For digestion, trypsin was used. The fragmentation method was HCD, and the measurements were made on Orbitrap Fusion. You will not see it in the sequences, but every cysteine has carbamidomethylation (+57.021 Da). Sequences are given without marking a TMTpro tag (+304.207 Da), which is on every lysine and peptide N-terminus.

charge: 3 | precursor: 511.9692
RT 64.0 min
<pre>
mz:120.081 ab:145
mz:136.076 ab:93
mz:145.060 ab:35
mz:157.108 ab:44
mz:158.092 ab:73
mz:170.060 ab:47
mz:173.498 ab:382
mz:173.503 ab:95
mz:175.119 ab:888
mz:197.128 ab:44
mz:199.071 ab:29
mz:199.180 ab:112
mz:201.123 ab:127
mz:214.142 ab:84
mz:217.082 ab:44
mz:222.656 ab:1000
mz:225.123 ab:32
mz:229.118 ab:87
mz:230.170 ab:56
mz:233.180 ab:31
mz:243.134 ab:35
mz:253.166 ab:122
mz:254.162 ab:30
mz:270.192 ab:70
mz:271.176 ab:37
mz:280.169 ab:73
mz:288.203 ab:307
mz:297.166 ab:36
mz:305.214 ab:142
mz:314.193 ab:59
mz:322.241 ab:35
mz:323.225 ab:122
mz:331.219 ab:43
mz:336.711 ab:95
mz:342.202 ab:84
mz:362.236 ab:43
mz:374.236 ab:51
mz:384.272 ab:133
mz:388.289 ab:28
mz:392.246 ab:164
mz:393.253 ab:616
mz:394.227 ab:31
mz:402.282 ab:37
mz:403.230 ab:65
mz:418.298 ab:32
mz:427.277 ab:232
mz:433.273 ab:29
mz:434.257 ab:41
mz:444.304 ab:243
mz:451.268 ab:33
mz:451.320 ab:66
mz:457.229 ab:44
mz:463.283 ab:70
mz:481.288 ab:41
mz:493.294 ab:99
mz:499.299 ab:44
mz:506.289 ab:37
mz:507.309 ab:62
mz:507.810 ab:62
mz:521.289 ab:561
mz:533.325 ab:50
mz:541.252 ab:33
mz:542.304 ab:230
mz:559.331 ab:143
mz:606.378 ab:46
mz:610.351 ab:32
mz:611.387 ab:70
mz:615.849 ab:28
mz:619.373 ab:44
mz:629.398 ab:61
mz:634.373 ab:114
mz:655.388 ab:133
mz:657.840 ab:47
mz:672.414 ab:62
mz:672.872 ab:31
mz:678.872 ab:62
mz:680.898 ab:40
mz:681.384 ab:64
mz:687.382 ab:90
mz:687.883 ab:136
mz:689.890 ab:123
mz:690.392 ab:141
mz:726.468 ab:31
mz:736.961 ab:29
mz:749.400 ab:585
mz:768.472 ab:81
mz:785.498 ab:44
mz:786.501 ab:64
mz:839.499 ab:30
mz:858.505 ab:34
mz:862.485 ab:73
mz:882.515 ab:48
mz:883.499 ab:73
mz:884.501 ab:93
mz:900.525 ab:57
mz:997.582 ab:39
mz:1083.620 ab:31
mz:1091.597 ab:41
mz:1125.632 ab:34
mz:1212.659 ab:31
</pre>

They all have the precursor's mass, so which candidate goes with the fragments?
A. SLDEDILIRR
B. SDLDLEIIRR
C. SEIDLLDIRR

C - SEIDLLDIRR.

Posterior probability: 99%
Identified fragments: 175.119: y1; 331.219: y2; 444.304: y3; 222.656: y3++; 559.331: y4; 280.169: y4++; 672.414: y5; 336.711: y5++; 785.498: y6; 393.253: y6++; 900.525: y7; 507.309: y8++; 392.246: b1; 521.289: b2; 634.373: b3; 749.400: b4; 862.485: b5; 157.108: y1-H2O; 158.092: y1-NH3; 314.193: y2-NH3; 427.277: y3-NH3; 214.142: y3-NH3++; 542.304: y4-NH3; 655.388: y5-NH3; 768.472: y6-NH3; 882.515: y7-H2O; 883.499: y7-NH3; 1125.632: y9-NH3; 493.294: a2; 606.378: a3; 506.289: p-NH3+++; 201.123: int. ID-CO; 225.123: int. EI-H2O; 229.118: int. ID; 243.134: int. EI; 270.192: int. IR; 342.202: int. IDL; 457.229: int. DLLD; 305.214: cleaved tag; 507.810: y8++ M+1